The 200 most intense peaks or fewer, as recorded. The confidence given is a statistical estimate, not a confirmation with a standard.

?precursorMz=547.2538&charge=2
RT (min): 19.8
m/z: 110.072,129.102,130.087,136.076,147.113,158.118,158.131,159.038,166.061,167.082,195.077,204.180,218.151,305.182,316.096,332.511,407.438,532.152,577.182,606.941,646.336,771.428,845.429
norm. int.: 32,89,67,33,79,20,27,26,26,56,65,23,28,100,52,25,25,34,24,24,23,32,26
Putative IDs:
1. (pyro)-QM(ox)GM(ox)NVISAK, probability 99%
PTMs: cyclisation to pyroglutamate on the N-terminus, oxidation on M2 and oxidation on M4; Theoretical neutral mass: 1092.4944 Da; Bonds covered: 5 of 9; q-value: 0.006; Stretches of unproven order: Q1-G3, M4-N5, V6-I7
Annotation:
* 305.182 = y3
* 129.102 = y1-H2O
* 147.113 = y1
* 130.087 = y1-NH3
* 195.077 = b2-CH4SO
* 316.096 = b3
* 218.151 = y2
* 577.182 = b5

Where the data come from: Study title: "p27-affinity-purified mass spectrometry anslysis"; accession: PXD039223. Recorded for this sample: organism: Homo sapiens; strain: HEK293T; material: cells; genotype: overexpression of Flag-tagged p27 (CDKN1B); treatment: IgG control immunoprecipitation; extract: immunoprecipitate. Protease: trypsin. Instrument: Q Exactive HF, HCD.